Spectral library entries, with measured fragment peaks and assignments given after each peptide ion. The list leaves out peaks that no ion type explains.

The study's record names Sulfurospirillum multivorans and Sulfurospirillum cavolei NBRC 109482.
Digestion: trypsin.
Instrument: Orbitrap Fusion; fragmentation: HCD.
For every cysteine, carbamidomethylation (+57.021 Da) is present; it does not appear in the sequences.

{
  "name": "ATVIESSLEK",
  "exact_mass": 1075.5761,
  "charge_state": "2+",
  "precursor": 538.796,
  "mzs": [129.102, 130.086, 145.097, 147.113, 155.082, 173.092, 173.129, 185.165, 201.124, 213.160, 215.139, 243.134, 254.150, 258.145, 272.161, 276.156, 330.166, 389.240, 403.219, 417.199, 476.272, 529.791, 563.305, 674.337, 692.348, 787.422, 805.432, 904.500, 1005.549],
  "intensities": [49, 29, 240, 69, 105, 279, 123, 227, 77, 88, 24, 60, 527, 61, 86, 88, 25, 60, 38, 54, 81, 34, 310, 113, 814, 29, 999, 450, 29],
  "assignment": ["y1-H2O+", "y1-NH3+", "a2+", "y1+", "b2-H2O+", "b2+", "internal TV-CO", "internal VI-CO", "internal TV", "internal VI", "internal IE-CO", "internal IE", "b3-H2O+", "y2-H2O+", "b3+", "y2+", "internal IES", "y3+", "y7++", "internal IESS", "y4+", "precursor-H2O++", "y5+", "y6-H2O+", "y6+", "y7-H2O+", "y7+", "y8+", "y9+"]
}
Posterior probability: 99%

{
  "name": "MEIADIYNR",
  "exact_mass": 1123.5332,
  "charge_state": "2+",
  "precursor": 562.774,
  "mzs": [136.076, 157.134, 175.119, 185.129, 215.139, 233.096, 243.134, 261.091, 272.136, 278.114, 289.162, 300.156, 374.175, 435.200, 452.226, 548.285, 560.240, 565.311, 663.312, 680.338, 734.349, 751.375, 847.433, 864.460, 975.492, 993.502],
  "intensities": [94, 53, 95, 46, 52, 643, 22, 999, 50, 21, 46, 76, 120, 48, 208, 17, 22, 466, 22, 494, 23, 889, 21, 797, 48, 216],
  "assignment": ["imm(Y)", "internal IA-CO", "y1+", "internal IA", "internal EI-CO", "a2+", "internal EI", "b2+", "y2-NH3+", "internal YN", "y2+", "internal IAD", "b3+", "y3-NH3+", "y3+", "y4-NH3+", "b5+", "y4+", "y5-NH3+", "y5+", "y6-NH3+", "y6+", "y7-NH3+", "y7+", "y8-H2O+", "y8+"]
}
Posterior probability: 99%

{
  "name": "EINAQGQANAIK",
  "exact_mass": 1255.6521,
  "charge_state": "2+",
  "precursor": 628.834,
  "mzs": [129.103, 130.087, 147.113, 158.093, 186.088, 200.103, 215.139, 225.124, 243.134, 257.125, 260.197, 314.146, 331.235, 339.167, 357.177, 410.204, 428.215, 445.278, 516.316, 538.264, 644.375, 684.370, 701.396, 812.428, 829.455, 900.493, 997.511, 1014.535],
  "intensities": [59, 81, 208, 136, 213, 47, 894, 238, 186, 62, 105, 132, 98, 693, 184, 295, 81, 147, 221, 62, 94, 60, 999, 274, 373, 325, 77, 432],
  "assignment": ["y1-H2O+", "y1-NH3+", "y1+", "internal NA-CO", "internal NA", "internal AQ", "a2+", "b2-H2O+", "b2+", "internal AQG", "y2+", "internal NAQ", "y3+", "b3-H2O+", "b3+", "b4-H2O+", "b4+", "y4+", "y5+", "b5-H2O+", "y6+", "y7-NH3+", "y7+", "y8-NH3+", "y8+", "y9+", "y10-NH3+", "y10+"]
}
Posterior probability: 99%

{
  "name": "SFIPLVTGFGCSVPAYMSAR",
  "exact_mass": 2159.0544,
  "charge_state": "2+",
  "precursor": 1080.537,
  "mzs": [120.081, 136.076, 175.119, 183.149, 201.123, 207.113, 211.144, 235.108, 310.212, 333.188, 348.192, 411.260, 427.233, 445.244, 464.228, 468.281, 558.329, 615.349, 657.397, 795.382, 894.451, 897.937, 906.943, 981.482, 1141.514, 1198.534, 1345.602, 1402.624, 1503.673, 1602.740, 1812.877],
  "intensities": [83, 106, 94, 216, 59, 162, 507, 312, 306, 95, 109, 143, 53, 76, 87, 55, 70, 80, 88, 999, 102, 107, 490, 209, 138, 533, 198, 551, 731, 154, 194],
  "assignment": ["imm(F)", "imm(Y)", "y1+", "internal IP-CO", "internal VT", "a2+", "internal IP", "b2+", "internal PLV", "y3+", "b3+", "internal PLVT", "b4-H2O+", "b4+", "y4+", "internal PLVTG", "b5+", "internal PLVTGF", "b6+", "y7+", "y8+", "y17-H2O++", "y17++", "y9+", "y10+", "y11+", "y12+", "y13+", "y14+", "y15+", "y17+"]
}
Posterior probability: 99%

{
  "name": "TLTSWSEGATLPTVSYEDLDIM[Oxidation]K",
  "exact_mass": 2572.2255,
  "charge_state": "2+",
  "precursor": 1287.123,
  "mzs": [159.092, 187.144, 215.139, 294.148, 298.176, 316.186, 385.208, 407.232, 522.259, 571.288, 635.344, 658.321, 750.371, 787.363, 879.413, 915.422, 933.432, 1016.469, 1042.477, 1065.510, 1129.500, 1362.680, 1426.678, 1539.763, 1640.809, 1768.868],
  "intensities": [100, 91, 179, 170, 69, 89, 178, 106, 195, 189, 152, 100, 119, 92, 108, 209, 88, 291, 103, 139, 277, 429, 999, 152, 146, 70],
  "assignment": ["imm(W)", "a2+", "b2+", "y2+", "b3-H2O+", "b3+", "b4-H2O+", "y3+", "y4+", "b5-H2O+", "y5+", "b6-H2O+", "y6+", "b7-H2O+", "y7+", "b9-H2O+", "b9+", "b10-H2O+", "y8+", "y9-CH4SO+", "y9+", "y12-CH4SO+", "y12+", "y13+", "y14+", "y16+"]
}
Posterior probability: 99%

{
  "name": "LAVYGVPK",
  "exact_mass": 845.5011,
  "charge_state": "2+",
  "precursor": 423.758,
  "mzs": [129.102, 130.086, 136.076, 147.113, 157.134, 185.129, 226.155, 244.166, 320.160, 391.198, 400.256, 563.319, 662.388, 733.425],
  "intensities": [337, 108, 167, 252, 403, 349, 143, 999, 182, 133, 117, 243, 217, 163],
  "assignment": ["y1-H2O+", "y1-NH3+", "imm(Y)", "y1+", "a2+", "b2+", "y2-H2O+", "y2+", "internal VYG", "internal AVYG", "y4+", "y5+", "y6+", "y7+"]
}
Posterior probability: 99%